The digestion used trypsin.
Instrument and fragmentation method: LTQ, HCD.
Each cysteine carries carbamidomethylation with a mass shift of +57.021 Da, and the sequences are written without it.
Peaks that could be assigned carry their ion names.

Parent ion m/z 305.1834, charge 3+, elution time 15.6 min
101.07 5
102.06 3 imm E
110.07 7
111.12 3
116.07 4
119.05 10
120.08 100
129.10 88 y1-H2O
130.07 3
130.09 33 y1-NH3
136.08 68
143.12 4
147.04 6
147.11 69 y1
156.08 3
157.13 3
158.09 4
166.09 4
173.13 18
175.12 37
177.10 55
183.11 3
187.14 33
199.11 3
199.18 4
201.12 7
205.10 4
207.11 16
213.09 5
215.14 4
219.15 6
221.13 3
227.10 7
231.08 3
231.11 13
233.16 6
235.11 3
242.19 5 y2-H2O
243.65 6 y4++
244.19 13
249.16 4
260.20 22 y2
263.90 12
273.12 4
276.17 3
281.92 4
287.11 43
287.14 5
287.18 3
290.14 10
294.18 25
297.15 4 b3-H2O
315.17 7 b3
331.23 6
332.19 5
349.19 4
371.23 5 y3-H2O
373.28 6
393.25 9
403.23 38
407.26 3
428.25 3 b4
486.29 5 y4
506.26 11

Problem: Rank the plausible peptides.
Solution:
1. KGEIPELK, 95%

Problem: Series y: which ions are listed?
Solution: y1, y2 and y4.

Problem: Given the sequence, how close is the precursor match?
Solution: Error in ppm: +0.4 (calculated m/z 305.1833).